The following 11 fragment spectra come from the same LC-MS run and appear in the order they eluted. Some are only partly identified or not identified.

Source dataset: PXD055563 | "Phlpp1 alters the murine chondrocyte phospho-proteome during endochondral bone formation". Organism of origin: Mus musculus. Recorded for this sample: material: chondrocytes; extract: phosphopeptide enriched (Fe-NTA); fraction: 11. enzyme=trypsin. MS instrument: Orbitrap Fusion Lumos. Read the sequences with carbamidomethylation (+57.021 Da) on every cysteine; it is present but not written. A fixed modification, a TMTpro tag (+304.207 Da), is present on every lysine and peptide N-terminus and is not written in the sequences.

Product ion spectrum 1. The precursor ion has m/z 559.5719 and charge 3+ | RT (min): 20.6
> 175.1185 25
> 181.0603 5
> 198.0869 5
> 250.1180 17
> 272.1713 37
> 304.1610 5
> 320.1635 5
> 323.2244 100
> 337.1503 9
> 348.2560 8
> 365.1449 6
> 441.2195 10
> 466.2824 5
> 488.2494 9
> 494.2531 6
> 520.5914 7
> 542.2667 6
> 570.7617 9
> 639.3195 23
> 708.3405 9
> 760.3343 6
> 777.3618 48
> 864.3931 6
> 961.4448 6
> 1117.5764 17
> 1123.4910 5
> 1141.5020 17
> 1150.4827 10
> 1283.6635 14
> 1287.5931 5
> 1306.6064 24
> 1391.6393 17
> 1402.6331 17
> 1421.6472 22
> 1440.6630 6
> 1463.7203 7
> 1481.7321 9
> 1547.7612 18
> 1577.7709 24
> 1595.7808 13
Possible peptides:
1. QS(ph)PSSS(ph)PTHER [likely, 70%]
2. QSPSS(ph)S(ph)PTHER [long shot, 5%]
3. QS(ph)PSS(ph)SPTHER [long shot, 5%]
4. something unlisted [long shot, 20%]
Annotated peaks (best match):
> 175.1185 25 y1
> 181.0603 5 ?
> 198.0869 5 ?
> 250.1180 17 ?
> 272.1713 37 ?
> 304.1610 5 y2
> 320.1635 5 y5^2
> 323.2244 100 ?
> 337.1503 9 ?
> 348.2560 8 ?
> 365.1449 6 ?
> 441.2195 10 y3
> 466.2824 5 ?
> 488.2494 9 ?
> 494.2531 6 ?
> 520.5914 7 ?
> 542.2667 6 y4
> 570.7617 9 ?
> 639.3195 23 y5
> 708.3405 9 y6-98
> 760.3343 6 ?
> 777.3618 48 ?
> 864.3931 6 ?
> 961.4448 6 ?
> 1117.5764 17 ?
> 1123.4910 5 ?
> 1141.5020 17 ?
> 1150.4827 10 ?
> 1283.6635 14 ?
> 1287.5931 5 ?
> 1306.6064 24 ?
> 1391.6393 17 ?
> 1402.6331 17 ?
> 1421.6472 22 ?
> 1440.6630 6 ?
> 1463.7203 7 ?
> 1481.7321 9 ?
> 1547.7612 18 ?
> 1577.7709 24 ?
> 1595.7808 13 ?

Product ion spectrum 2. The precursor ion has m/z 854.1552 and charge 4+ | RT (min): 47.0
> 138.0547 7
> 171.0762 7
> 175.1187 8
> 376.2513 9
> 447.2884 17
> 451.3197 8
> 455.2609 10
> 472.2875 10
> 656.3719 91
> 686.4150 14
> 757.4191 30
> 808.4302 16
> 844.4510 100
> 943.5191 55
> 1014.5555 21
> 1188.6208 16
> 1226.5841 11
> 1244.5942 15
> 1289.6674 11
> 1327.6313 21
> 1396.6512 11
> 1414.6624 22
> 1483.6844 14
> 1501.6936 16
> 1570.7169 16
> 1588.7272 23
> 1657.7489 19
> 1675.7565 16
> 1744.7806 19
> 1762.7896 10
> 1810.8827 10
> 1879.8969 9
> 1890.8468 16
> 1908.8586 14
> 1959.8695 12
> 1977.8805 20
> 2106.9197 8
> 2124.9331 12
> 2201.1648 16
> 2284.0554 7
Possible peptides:
1. RSVSNS(ph)TQTSSSSSQSETSSAVSTPSPVTR [toss-up, 40%]
2. RSVS(ph)NSTQTSSSSSQSETSSAVSTPSPVTR [long shot, 25%]
3. RS(ph)VSNSTQTSSSSSQSETSSAVSTPSPVTR [long shot, 15%]
4. RSVSNST(ph)QTSSSSSQSETSSAVSTPSPVTR [long shot, 5%]
Protein match: Rho GTPase-activating protein 7 (Dlc1, Q9R0Z9)
Annotated peaks (best match):
> 138.0547 7 ?
> 171.0762 7 ?
> 175.1187 8 y1
> 376.2513 9 ?
> 447.2884 17 ?
> 451.3197 8 ?
> 455.2609 10 y4-17
> 472.2875 10 y4
> 656.3719 91 y6
> 686.4150 14 ?
> 757.4191 30 y7
> 808.4302 16 ?
> 844.4510 100 y8
> 943.5191 55 y9
> 1014.5555 21 y10
> 1188.6208 16 y12
> 1226.5841 11 b8-18
> 1244.5942 15 b8
> 1289.6674 11 y13
> 1327.6313 21 b9-18
> 1396.6512 11 ?
> 1414.6624 22 b10-18
> 1483.6844 14 ?
> 1501.6936 16 b11-18
> 1570.7169 16 ?
> 1588.7272 23 b12-18
> 1657.7489 19 ?
> 1675.7565 16 b13-18
> 1744.7806 19 ?
> 1762.7896 10 b14-18
> 1810.8827 10 b15-98
> 1879.8969 9 ?
> 1890.8468 16 b15-18
> 1908.8586 14 b15
> 1959.8695 12 ?
> 1977.8805 20 b16-18
> 2106.9197 8 b17-18
> 2124.9331 12 b17
> 2201.1648 16 ?
> 2284.0554 7 ?

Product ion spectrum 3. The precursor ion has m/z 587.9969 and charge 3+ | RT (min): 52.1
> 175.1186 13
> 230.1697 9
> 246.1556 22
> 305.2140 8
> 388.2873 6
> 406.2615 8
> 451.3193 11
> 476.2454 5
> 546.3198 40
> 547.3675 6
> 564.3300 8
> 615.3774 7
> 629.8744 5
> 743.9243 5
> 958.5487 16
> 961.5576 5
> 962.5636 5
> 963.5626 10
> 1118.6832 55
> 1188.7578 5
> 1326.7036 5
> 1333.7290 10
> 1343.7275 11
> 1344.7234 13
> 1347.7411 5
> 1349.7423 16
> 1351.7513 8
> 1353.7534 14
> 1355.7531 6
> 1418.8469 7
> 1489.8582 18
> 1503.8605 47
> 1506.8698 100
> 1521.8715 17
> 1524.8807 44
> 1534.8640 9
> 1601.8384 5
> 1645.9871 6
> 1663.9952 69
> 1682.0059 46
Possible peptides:
1. TAS(ph)PLKTEAR [near certain, 99%]
Calculated mass: 1760.9683 Da
Matched intensity: 24%
Protein match: Anillin (Anln, Q8K298)
Order not fixed by the main ion series: A2-S3, P4-K6, T7-E8
Annotated peaks:
> 175.1186 13 y1
> 230.1697 9 ?
> 246.1556 22 y2
> 305.2140 8 intact tag
> 388.2873 6 ?
> 406.2615 8 b1
> 451.3193 11 ?
> 476.2454 5 y4
> 546.3198 40 b3-98
> 547.3675 6 ?
> 564.3300 8 ?
> 615.3774 7 ?
> 629.8744 5 y9-98^2
> 743.9243 5 ?
> 958.5487 16 ?
> 961.5576 5 ?
> 962.5636 5 ?
> 963.5626 10 ?
> 1118.6832 55 y7
> 1188.7578 5 b6-98
> 1326.7036 5 ?
> 1333.7290 10 ?
> 1343.7275 11 ?
> 1344.7234 13 ?
> 1347.7411 5 ?
> 1349.7423 16 ?
> 1351.7513 8 ?
> 1353.7534 14 ?
> 1355.7531 6 ?
> 1418.8469 7 b8-98
> 1489.8582 18 ?
> 1503.8605 47 ?
> 1506.8698 100 ?
> 1521.8715 17 ?
> 1524.8807 44 ?
> 1534.8640 9 ?
> 1601.8384 5 ?
> 1645.9871 6 ?
> 1663.9952 69 ?
> 1682.0059 46 ?

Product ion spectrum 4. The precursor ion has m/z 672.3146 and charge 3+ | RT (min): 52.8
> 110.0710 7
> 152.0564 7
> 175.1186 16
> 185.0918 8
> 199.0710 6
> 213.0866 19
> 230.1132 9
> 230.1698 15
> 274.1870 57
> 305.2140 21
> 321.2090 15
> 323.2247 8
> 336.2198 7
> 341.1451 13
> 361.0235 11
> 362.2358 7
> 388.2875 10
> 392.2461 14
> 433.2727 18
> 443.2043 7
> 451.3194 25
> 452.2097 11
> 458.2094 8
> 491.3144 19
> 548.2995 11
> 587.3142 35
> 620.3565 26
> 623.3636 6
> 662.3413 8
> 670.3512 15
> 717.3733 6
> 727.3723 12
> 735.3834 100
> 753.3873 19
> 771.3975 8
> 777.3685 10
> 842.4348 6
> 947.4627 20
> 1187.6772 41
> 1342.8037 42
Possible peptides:
1. SVEDPDQATT(ph)PTDVR [near certain, 98%]
Calculated mass: 2013.9217 Da
Matched intensity: 54%
Protein match: G1/S-specific cyclin-D2 (Ccnd2, P30280)
Order not fixed by the main ion series: P5-D6, Q7-T10, P11-D13
Annotated peaks:
> 110.0710 7 ?
> 152.0564 7 ?
> 175.1186 16 y1
> 185.0918 8 internal DP-28
> 199.0710 6 ?
> 213.0866 19 internal DP
> 230.1132 9 ?
> 230.1698 15 ?
> 274.1870 57 y2
> 305.2140 21 intact tag
> 321.2090 15 ?
> 323.2247 8 ?
> 336.2198 7 ?
> 341.1451 13 internal PDQ
> 361.0235 11 ?
> 362.2358 7 ?
> 388.2875 10 ?
> 392.2461 14 b1
> 433.2727 18 ?
> 443.2043 7 ?
> 451.3194 25 ?
> 452.2097 11 ?
> 458.2094 8 ?
> 491.3144 19 b2
> 548.2995 11 ?
> 587.3142 35 y5
> 620.3565 26 b3
> 623.3636 6 ?
> 662.3413 8 ?
> 670.3512 15 y6-98
> 717.3733 6 b4-18
> 727.3723 12 ?
> 735.3834 100 b4
> 753.3873 19 ?
> 771.3975 8 y7-98
> 777.3685 10 ?
> 842.4348 6 y8-98
> 947.4627 20 b6
> 1187.6772 41 ?
> 1342.8037 42 ?

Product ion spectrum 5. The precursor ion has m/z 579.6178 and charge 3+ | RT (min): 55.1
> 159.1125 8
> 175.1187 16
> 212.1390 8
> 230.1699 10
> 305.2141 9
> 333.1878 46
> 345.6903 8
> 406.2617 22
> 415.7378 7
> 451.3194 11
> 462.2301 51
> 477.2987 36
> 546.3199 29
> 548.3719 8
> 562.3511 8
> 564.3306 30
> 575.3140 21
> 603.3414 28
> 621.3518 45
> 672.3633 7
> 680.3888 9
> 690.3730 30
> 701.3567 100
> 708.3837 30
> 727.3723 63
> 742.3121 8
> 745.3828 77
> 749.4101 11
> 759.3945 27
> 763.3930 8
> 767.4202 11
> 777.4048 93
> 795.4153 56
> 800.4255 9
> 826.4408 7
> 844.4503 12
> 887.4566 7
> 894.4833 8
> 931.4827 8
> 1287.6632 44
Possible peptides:
1. TASGSSVTS(ph)LEGTR [very likely, 90%]
2. TASGSSVT(ph)SLEGTR [long shot, 10%]
Calculated mass: 1735.8314 Da
Matched intensity: 66%
Protein match: Protein NDRG1 (Ndrg1, Q62433)
Order not fixed by the main ion series: G12-T13
Annotated peaks (best match):
> 159.1125 8 ?
> 175.1187 16 y1
> 212.1390 8 ?
> 230.1699 10 ?
> 305.2141 9 intact tag
> 333.1878 46 y3
> 345.6903 8 ?
> 406.2617 22 b1
> 415.7378 7 ?
> 451.3194 11 ?
> 462.2301 51 y4
> 477.2987 36 b2
> 546.3199 29 b3-18
> 548.3719 8 ?
> 562.3511 8 ?
> 564.3306 30 b3
> 575.3140 21 y5
> 603.3414 28 b4-18
> 621.3518 45 b4
> 672.3633 7 ?
> 680.3888 9 a5
> 690.3730 30 b5-18
> 701.3567 100 ?
> 708.3837 30 b5
> 727.3723 63 ?
> 742.3121 8 y6
> 745.3828 77 y7-98
> 749.4101 11 ?
> 759.3945 27 ?
> 763.3930 8 ?
> 767.4202 11 a6
> 777.4048 93 b6-18
> 795.4153 56 b6
> 800.4255 9 ?
> 826.4408 7 ?
> 844.4503 12 y8-98
> 887.4566 7 ?
> 894.4833 8 b7
> 931.4827 8 y9-98
> 1287.6632 44 ?

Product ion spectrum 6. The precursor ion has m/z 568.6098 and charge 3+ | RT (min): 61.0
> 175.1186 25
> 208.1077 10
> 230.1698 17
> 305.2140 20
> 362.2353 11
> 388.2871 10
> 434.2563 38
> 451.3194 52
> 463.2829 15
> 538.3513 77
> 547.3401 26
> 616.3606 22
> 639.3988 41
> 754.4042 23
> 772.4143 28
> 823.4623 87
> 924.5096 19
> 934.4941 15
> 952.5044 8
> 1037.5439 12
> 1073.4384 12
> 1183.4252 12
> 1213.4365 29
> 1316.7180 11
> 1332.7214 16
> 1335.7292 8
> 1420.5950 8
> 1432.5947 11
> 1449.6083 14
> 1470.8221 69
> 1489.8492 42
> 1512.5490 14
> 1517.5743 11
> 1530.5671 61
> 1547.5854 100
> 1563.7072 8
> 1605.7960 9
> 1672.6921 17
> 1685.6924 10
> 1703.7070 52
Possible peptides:
1. EIS(ph)SS(ph)PTSK [toss-up, 55%]
2. EISS(ph)S(ph)PTSK [long shot, 25%]
3. EIS(ph)S(ph)SPTSK [long shot, 20%]
Protein match: Serine/arginine repetitive matrix protein 2 (Srrm2, Q8BTI8)
Annotated peaks (best match):
> 175.1186 25 ?
> 208.1077 10 ?
> 230.1698 17 ?
> 305.2140 20 intact tag
> 362.2353 11 ?
> 388.2871 10 ?
> 434.2563 38 b1
> 451.3194 52 y1
> 463.2829 15 ?
> 538.3513 77 y2
> 547.3401 26 b2
> 616.3606 22 b3-98
> 639.3988 41 y3
> 754.4042 23 ?
> 772.4143 28 ?
> 823.4623 87 ?
> 924.5096 19 ?
> 934.4941 15 ?
> 952.5044 8 ?
> 1037.5439 12 ?
> 1073.4384 12 ?
> 1183.4252 12 ?
> 1213.4365 29 ?
> 1316.7180 11 ?
> 1332.7214 16 ?
> 1335.7292 8 ?
> 1420.5950 8 ?
> 1432.5947 11 ?
> 1449.6083 14 ?
> 1470.8221 69 ?
> 1489.8492 42 ?
> 1512.5490 14 ?
> 1517.5743 11 ?
> 1530.5671 61 ?
> 1547.5854 100 ?
> 1563.7072 8 ?
> 1605.7960 9 ?
> 1672.6921 17 ?
> 1685.6924 10 ?
> 1703.7070 52 ?

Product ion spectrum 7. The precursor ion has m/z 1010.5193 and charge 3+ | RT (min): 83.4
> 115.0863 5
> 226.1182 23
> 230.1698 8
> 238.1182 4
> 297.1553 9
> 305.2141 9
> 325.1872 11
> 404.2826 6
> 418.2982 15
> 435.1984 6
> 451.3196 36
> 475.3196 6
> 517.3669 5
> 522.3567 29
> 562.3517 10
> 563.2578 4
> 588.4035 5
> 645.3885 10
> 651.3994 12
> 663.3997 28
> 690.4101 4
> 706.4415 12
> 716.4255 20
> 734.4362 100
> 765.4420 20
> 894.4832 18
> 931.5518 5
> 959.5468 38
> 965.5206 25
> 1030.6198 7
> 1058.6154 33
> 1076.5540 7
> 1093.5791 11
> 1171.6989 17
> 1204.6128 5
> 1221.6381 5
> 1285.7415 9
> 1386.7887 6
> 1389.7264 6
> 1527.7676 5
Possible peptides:
1. LGSTAPQVLNTSS(ph)PAQQAENEAK [likely, 80%]
2. LGSTAPQVLNTS(ph)SPAQQAENEAK [long shot, 15%]
Protein match: NSFL1 cofactor p47 (Nsfl1c, Q9CZ44)
Annotated peaks (best match):
> 115.0863 5 ?
> 226.1182 23 internal PQ
> 230.1698 8 ?
> 238.1182 4 ?
> 297.1553 9 internal APQ
> 305.2141 9 intact tag
> 325.1872 11 internal PQV
> 404.2826 6 ?
> 418.2982 15 b1
> 435.1984 6 ?
> 451.3196 36 y1
> 475.3196 6 b2
> 517.3669 5 ?
> 522.3567 29 y2
> 562.3517 10 b3
> 563.2578 4 ?
> 588.4035 5 ?
> 645.3885 10 b4-18
> 651.3994 12 y3
> 663.3997 28 b4
> 690.4101 4 ?
> 706.4415 12 a5
> 716.4255 20 b5-18
> 734.4362 100 b5
> 765.4420 20 y4
> 894.4832 18 y5
> 931.5518 5 a7
> 959.5468 38 b7
> 965.5206 25 y6
> 1030.6198 7 a8
> 1058.6154 33 b8
> 1076.5540 7 y7-17
> 1093.5791 11 y7
> 1171.6989 17 b9
> 1204.6128 5 y8-17
> 1221.6381 5 y8
> 1285.7415 9 b10
> 1386.7887 6 b11
> 1389.7264 6 y10
> 1527.7676 5 ?

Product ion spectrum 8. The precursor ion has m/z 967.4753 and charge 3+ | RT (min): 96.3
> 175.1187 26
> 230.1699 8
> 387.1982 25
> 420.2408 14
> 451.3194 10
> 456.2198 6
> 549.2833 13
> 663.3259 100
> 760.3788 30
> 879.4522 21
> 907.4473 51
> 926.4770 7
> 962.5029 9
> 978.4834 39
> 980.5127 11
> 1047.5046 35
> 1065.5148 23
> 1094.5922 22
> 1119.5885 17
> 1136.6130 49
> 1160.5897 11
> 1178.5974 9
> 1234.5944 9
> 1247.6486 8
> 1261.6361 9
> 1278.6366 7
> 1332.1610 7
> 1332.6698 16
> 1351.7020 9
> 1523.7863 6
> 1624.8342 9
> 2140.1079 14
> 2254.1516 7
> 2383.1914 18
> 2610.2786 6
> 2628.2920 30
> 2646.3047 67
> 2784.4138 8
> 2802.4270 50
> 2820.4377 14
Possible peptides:
1. DENPFASLTATSQPIATAARS(ph)PDR [very likely, 95%]
Calculated mass: 2899.4038 Da
Matched intensity: 67%
Order not fixed by the main ion series: T9-Q13, P14-S21, P22-D23
Annotated peaks:
> 175.1187 26 y1
> 230.1699 8 ?
> 387.1982 25 y3
> 420.2408 14 b1
> 451.3194 10 ?
> 456.2198 6 y4-98
> 549.2833 13 b2
> 663.3259 100 b3
> 760.3788 30 b4
> 879.4522 21 a5
> 907.4473 51 b5
> 926.4770 7 y9-98
> 962.5029 9 ?
> 978.4834 39 b6
> 980.5127 11 ?
> 1047.5046 35 b7-18
> 1065.5148 23 b7
> 1094.5922 22 ?
> 1119.5885 17 ?
> 1136.6130 49 y11-98
> 1160.5897 11 b8-18
> 1178.5974 9 b8
> 1234.5944 9 y11
> 1247.6486 8 ?
> 1261.6361 9 b9-18
> 1278.6366 7 ?
> 1332.1610 7 ?
> 1332.6698 16 b10-18
> 1351.7020 9 y13-98
> 1523.7863 6 y15-98
> 1624.8342 9 y16-98
> 2140.1079 14 y21-98
> 2254.1516 7 y22-98
> 2383.1914 18 y23-98
> 2610.2786 6 ?
> 2628.2920 30 ?
> 2646.3047 67 ?
> 2784.4138 8 ?
> 2802.4270 50 ?
> 2820.4377 14 ?

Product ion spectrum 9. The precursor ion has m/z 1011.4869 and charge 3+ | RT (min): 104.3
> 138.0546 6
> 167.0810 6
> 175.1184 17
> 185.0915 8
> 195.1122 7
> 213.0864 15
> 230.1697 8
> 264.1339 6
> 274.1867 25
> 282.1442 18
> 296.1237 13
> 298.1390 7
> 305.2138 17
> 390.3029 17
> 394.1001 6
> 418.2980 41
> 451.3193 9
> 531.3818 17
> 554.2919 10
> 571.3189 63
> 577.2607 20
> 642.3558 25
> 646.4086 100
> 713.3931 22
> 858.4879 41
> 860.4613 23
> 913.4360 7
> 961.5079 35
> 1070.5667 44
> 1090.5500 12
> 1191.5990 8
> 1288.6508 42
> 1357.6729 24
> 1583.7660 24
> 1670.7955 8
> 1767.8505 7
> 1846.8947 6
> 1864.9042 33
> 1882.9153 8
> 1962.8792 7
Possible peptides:
1. ILDPDPDPPSPES(ph)PTETFAAPAEVR [very likely, 95%]
Calculated mass: 3031.4388 Da
Matched intensity: 91%
Protein match: Spindlin interactor and repressor of chromatin-binding protein (Spindoc, Q05AH6)
Order not fixed by the main ion series: P4-D5, P6-D7, P8-S13, P21-E23
Annotated peaks:
> 138.0546 6 ?
> 167.0810 6 internal PS-18
> 175.1184 17 y1
> 185.0915 8 internal PS
> 195.1122 7 internal PP
> 213.0864 15 internal DP
> 230.1697 8 ?
> 264.1339 6 internal PPS-18
> 274.1867 25 y2
> 282.1442 18 internal PPS
> 296.1237 13 ?
> 298.1390 7 internal PAE
> 305.2138 17 intact tag
> 390.3029 17 a1
> 394.1001 6 internal PES(ph)
> 418.2980 41 b1
> 451.3193 9 ?
> 531.3818 17 b2
> 554.2919 10 y5-17
> 571.3189 63 y5
> 577.2607 20 ?
> 642.3558 25 y6
> 646.4086 100 b3
> 713.3931 22 y7
> 858.4879 41 b5
> 860.4613 23 y8
> 913.4360 7 ?
> 961.5079 35 y9
> 1070.5667 44 b7
> 1090.5500 12 y10
> 1191.5990 8 y11
> 1288.6508 42 y12
> 1357.6729 24 y13-98
> 1583.7660 24 y15-98
> 1670.7955 8 y16-98
> 1767.8505 7 y17-98
> 1846.8947 6 ?
> 1864.9042 33 y18-98
> 1882.9153 8 ?
> 1962.8792 7 y18

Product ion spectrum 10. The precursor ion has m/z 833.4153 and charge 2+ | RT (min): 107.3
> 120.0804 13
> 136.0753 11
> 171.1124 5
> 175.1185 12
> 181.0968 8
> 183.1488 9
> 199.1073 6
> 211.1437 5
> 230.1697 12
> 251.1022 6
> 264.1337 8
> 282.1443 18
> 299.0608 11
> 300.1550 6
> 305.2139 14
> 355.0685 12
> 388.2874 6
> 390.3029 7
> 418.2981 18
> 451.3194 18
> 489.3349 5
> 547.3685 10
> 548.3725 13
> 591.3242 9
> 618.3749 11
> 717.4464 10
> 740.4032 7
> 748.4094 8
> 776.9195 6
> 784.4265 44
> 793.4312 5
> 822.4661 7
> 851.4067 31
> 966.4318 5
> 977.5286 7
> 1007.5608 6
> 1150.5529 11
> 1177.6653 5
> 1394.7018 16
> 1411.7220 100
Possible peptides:
1. LALDMEIS(ph)AYR [near certain, 99%]
Calculated mass: 1664.8170 Da
Matched intensity: 37%
Order not fixed by the main ion series: L3-D4, M5-E6, I7-Y10
Annotated peaks:
> 120.0804 13 ?
> 136.0753 11 imm(Y)
> 171.1124 5 ?
> 175.1185 12 y1
> 181.0968 8 ?
> 183.1488 9 ?
> 199.1073 6 ?
> 211.1437 5 ?
> 230.1697 12 ?
> 251.1022 6 ?
> 264.1337 8 ?
> 282.1443 18 ?
> 299.0608 11 ?
> 300.1550 6 internal ALD
> 305.2139 14 intact tag
> 355.0685 12 ?
> 388.2874 6 ?
> 390.3029 7 a1
> 418.2981 18 b1
> 451.3194 18 ?
> 489.3349 5 b2
> 547.3685 10 ?
> 548.3725 13 ?
> 591.3242 9 y5-98
> 618.3749 11 ?
> 717.4464 10 b4
> 740.4032 7 ?
> 748.4094 8 ?
> 776.9195 6 ?
> 784.4265 44 p-98^2
> 793.4312 5 ?
> 822.4661 7 ?
> 851.4067 31 y7-98
> 966.4318 5 y8-98
> 977.5286 7 b6
> 1007.5608 6 ?
> 1150.5529 11 y10-98
> 1177.6653 5 ?
> 1394.7018 16 ?
> 1411.7220 100 ?

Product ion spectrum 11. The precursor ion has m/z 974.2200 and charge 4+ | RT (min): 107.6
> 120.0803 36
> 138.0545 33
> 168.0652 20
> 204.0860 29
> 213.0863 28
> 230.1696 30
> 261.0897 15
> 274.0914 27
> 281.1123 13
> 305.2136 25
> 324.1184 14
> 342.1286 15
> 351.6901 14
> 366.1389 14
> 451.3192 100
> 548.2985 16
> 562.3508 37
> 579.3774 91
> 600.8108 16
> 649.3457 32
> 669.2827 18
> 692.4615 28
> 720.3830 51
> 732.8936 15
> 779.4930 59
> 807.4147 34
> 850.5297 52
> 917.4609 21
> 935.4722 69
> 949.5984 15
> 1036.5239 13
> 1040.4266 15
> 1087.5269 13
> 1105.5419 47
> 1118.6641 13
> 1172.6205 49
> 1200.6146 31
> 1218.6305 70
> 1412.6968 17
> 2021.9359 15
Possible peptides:
1. NETASQTS(ph)LPDVNNEGDQAVMEETVASLQK [very likely, 85%]
2. something unlisted [long shot, 15%]
Calculated mass: 3892.8535 Da
Matched intensity: 66%
Protein match: Golgb1 protein (Golgb1, B2RWW2)
Order not fixed by the main ion series: N1-E2, S8-T24
Annotated peaks:
> 120.0803 36 ?
> 138.0545 33 ?
> 168.0652 20 ?
> 204.0860 29 ?
> 213.0863 28 internal PD
> 230.1696 30 ?
> 261.0897 15 internal ME
> 274.0914 27 ?
> 281.1123 13 ?
> 305.2136 25 intact tag
> 324.1184 14 ?
> 342.1286 15 ?
> 351.6901 14 ?
> 366.1389 14 ?
> 451.3192 100 y1
> 548.2985 16 b2
> 562.3508 37 y2-17
> 579.3774 91 y2
> 600.8108 16 ?
> 649.3457 32 b3
> 669.2827 18 internal PDVNNE
> 692.4615 28 y3
> 720.3830 51 b4
> 732.8936 15 ?
> 779.4930 59 y4
> 807.4147 34 b5
> 850.5297 52 y5
> 917.4609 21 b6-18
> 935.4722 69 b6
> 949.5984 15 y6
> 1036.5239 13 b7
> 1040.4266 15 ?
> 1087.5269 13 ?
> 1105.5419 47 b8-98
> 1118.6641 13 ?
> 1172.6205 49 ?
> 1200.6146 31 ?
> 1218.6305 70 b9-98
> 1412.6968 17 ?
> 2021.9359 15 ?